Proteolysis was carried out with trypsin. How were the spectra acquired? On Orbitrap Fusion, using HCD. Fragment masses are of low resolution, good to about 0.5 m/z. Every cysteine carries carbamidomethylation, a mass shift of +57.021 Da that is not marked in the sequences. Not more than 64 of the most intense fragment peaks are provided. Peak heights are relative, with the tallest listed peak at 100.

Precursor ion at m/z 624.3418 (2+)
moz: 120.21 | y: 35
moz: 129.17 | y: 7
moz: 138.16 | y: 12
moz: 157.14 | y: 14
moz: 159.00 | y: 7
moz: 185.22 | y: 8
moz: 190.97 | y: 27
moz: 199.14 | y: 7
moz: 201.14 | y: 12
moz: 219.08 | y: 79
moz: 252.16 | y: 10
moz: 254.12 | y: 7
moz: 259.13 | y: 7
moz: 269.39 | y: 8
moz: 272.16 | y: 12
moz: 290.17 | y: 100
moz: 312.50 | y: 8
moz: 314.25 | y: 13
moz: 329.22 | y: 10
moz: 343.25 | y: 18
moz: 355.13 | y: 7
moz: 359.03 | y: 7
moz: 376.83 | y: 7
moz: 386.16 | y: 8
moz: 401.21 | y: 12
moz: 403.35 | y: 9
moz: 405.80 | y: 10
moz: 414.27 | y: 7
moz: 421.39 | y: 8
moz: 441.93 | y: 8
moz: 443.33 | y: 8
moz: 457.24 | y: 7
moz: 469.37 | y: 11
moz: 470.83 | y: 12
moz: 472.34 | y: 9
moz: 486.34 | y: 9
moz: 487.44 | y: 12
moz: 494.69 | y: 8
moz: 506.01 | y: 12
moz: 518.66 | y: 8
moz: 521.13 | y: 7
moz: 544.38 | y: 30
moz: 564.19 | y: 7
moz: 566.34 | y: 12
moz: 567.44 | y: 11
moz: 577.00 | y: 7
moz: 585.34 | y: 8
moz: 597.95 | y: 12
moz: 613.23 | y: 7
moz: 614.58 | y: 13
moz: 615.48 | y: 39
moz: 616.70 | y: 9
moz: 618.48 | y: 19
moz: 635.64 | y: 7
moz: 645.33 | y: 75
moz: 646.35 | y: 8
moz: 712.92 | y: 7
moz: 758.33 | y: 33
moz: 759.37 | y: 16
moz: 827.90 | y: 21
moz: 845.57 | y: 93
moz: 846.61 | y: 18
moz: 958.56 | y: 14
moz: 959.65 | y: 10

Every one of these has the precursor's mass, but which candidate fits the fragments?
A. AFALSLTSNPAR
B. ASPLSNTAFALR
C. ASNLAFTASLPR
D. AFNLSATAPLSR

Option A, AFALSLTSNPAR.

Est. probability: 99%
Peak annotations: 343.25 -> y3+, 457.24 -> y4+, 544.38 -> y5+, 645.33 -> y6+, 758.33 -> y7+, 845.57 -> y8+, 958.56 -> y9+, 219.08 -> b2+, 290.17 -> b3+, 403.35 -> b4+, 157.14 -> y1-H2O+, 414.27 -> y8-H2O++, 201.14 -> b2-H2O+, 272.16 -> b3-H2O+, 472.34 -> b5-H2O+, 585.34 -> b6-H2O+, 615.48 -> precursor-H2O++, 120.21 -> immonium F, 646.35 -> y6+ M+1, 759.37 -> y7+ M+1, 846.61 -> y8+ M+1, 959.65 -> y9+ M+1